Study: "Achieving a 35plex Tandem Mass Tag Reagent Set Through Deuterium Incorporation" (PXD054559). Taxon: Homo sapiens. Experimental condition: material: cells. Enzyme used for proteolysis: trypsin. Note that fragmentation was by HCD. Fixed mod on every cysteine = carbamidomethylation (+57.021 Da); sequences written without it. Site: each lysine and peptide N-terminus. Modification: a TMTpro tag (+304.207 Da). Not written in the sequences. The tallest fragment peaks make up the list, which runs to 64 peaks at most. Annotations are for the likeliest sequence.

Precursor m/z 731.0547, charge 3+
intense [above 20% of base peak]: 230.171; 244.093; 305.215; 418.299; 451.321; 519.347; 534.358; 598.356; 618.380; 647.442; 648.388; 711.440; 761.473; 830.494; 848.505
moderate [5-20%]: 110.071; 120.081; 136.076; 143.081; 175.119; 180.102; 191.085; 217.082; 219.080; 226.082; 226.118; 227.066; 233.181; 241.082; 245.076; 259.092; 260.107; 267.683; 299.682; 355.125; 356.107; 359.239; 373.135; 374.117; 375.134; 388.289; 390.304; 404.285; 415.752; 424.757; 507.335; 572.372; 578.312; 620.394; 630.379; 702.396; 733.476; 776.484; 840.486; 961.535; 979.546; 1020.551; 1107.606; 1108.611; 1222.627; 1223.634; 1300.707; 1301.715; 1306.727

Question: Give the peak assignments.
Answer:
internal SM-CO	191.085
internal DE-CO	217.082
internal SM	219.080
internal DE-H2O	227.066
internal EE-H2O	241.082
internal QD	244.093
internal DE	245.076
internal EE	259.092
internal MQ	260.107
y2-CH4SO++	267.683
y2++	299.682
tag ion	305.215
internal QDE-H2O	355.125
internal DEE-H2O	356.107
internal QDE	373.135
internal DEE	374.117
internal MQD	375.134
a1	390.304
b1	418.299
y1	451.321
b2	519.347
y2-CH4SO	534.358
y2	598.356
a3	620.394
b3-H2O	630.379
y3-CH4SO	647.442
b3	648.388
y3	711.440
a4	733.476
b4	761.473
y4-CH4SO	776.484
b5-H2O	830.494
y4	840.486
b5	848.505
b6-H2O	961.535
b6	979.546
y6-CH4SO	1020.551
b7	1107.606
b7 13C	1108.611
b8	1222.627
b8 13C	1223.634

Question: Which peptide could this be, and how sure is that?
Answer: {"LTELSMQDEELM[Oxidation]K": "confident"}

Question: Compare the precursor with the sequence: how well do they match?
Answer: The theoretical value, m/z 731.0542, yields a relative error of +0.6 ppm.